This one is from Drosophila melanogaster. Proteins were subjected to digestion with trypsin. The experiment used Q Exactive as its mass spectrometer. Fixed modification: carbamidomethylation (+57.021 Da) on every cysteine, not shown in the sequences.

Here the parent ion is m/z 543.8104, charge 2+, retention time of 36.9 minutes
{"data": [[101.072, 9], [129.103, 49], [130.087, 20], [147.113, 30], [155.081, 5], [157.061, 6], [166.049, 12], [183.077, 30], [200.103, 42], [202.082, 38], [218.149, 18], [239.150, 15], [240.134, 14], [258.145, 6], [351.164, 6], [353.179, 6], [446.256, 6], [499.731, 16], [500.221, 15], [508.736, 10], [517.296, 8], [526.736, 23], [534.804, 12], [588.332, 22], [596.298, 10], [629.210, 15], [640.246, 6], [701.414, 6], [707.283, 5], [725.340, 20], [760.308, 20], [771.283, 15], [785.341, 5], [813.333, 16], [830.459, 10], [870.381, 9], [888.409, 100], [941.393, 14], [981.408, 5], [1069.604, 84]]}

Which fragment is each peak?
y1 at 147.113, y2 at 218.149, y4 at 446.256, y5 at 517.296, y6 at 588.332, y7 at 701.414, y8 at 830.459, y1-H2O at 129.103, y1-NH3 at 130.087, b2-H2O at 239.150, b2-NH3 at 240.134, a1 at 101.072, parent-H2O 2+ at 534.804

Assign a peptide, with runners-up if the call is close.
QKELAAVEAK (confidence 0.99)

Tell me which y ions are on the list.
y1, y2, y4, y5, y6, y7 and y8.

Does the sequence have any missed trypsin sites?
Uncut after K2; total 1.

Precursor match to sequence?
The calculated value is m/z 543.8113, and the resulting error is -1.7 ppm.

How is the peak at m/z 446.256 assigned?
That's y4 at m/z 446.256, in other words the last 4 residues (VEAK), charge 1+.